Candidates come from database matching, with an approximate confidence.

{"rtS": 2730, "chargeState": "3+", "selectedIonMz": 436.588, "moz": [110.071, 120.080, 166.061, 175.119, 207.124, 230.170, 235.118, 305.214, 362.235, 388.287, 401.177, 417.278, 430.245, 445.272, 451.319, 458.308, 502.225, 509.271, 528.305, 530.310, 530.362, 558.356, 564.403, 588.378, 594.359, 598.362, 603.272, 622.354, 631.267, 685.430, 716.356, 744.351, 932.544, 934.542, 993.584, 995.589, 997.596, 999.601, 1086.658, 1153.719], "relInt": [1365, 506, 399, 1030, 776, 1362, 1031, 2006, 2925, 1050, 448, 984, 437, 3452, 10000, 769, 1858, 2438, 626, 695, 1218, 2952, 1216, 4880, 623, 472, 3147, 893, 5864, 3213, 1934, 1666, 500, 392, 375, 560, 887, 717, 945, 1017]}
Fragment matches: 451.319 (y1+); 631.267 (b5+); 603.272 (a5+); 305.214 (whole tag); 716.356 (a6+); 502.225 (b4+); 744.351 (b6+); 564.403 (y2+); 401.177 (int. ERD)
Sequences that fit:
* TERDELLK[TMTpro] 0.98
Mods: a TMTpro tag on K8
Molecular formula: C50[13C]7H99N13[15N]2O19
Share of listed intensity explained: 42%
Protein: Programmed cell death 6-interacting protein (Pdcd6ip, Q9WU78)
Taxon: Mus musculus

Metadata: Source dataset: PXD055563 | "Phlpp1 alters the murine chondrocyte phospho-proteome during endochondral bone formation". The sample was sourced from Mus musculus. Sample details: material: chondrocytes; extract: total protein (unenriched); fraction: 11. Peptides were produced with trypsin as the protease. Note that the instrument was Orbitrap Fusion Lumos.